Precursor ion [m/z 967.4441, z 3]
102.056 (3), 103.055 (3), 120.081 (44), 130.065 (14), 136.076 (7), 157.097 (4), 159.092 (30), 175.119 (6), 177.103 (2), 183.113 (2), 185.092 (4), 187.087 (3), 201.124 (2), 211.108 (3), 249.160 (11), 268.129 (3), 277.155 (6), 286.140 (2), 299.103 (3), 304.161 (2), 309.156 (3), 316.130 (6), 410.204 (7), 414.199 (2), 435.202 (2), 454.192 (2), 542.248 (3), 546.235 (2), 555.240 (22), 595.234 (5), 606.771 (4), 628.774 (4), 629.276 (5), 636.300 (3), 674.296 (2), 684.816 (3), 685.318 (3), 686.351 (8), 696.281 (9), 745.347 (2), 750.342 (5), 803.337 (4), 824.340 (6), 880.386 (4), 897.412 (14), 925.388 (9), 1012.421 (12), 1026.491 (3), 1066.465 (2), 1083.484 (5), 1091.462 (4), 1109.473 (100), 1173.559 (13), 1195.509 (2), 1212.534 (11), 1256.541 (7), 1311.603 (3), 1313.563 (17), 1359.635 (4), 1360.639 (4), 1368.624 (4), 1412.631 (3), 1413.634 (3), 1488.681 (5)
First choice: YIPPNTPENFWEVGFPSTQTC[+57.0215]MER
Probability: 0.99
Other contenders: none in contention
Mods: carbamidomethylation on C21 | Calculated monoisotopic mass: 2899.2946 Da | Protein match: DNA endonuclease RBBP8 (RBBP8, Q99708) | Neutral mass: 2899.310 Da | Order not shown by the fragments: Y1-I2, P3-T6, P7-N9
Explained peaks: 1109.473 y9; 120.081 immonium F; 159.092 immonium W; 555.240 y9(2+); 1313.563 y11; 1173.559 b10; 1012.421 y8; 249.160 a2; 696.281 y5; 925.388 y7; 686.351 b6; 410.204 internal PPNT; 136.076 immonium Y; 1256.541 y10; 277.155 b2; 824.340 y6; 316.130 internal WE; 175.119 y1; 595.234 y4; 629.276 y10(2+) iso1; 1488.681 b12; 628.774 y10(2+); 1360.639 b11 iso1; 1091.462 y9-H2O; 157.097 internal VG; 185.092 internal PS; 803.337 internal PENFWE; 1359.635 b11; 636.300 internal PPNTPE; 1413.634 y12 iso1; 1412.631 y12; 102.056 immonium E; 268.129 internal EVG-H2O; 309.156 internal PPN; 1026.491 b9; 286.140 internal EVG; 546.235 y9-H2O(2+); 304.161 y2; 435.202 y3; 454.192 y7-H2O(2+); 414.199 internal PSTQ; 674.296 internal PENFW

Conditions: The origin of the sample is Homo sapiens. Sample details: strain: U2OS; material: cells; method: Q Exactive HF; fraction: F2. Cleavage enzyme: trypsin. Fragmented using HCD.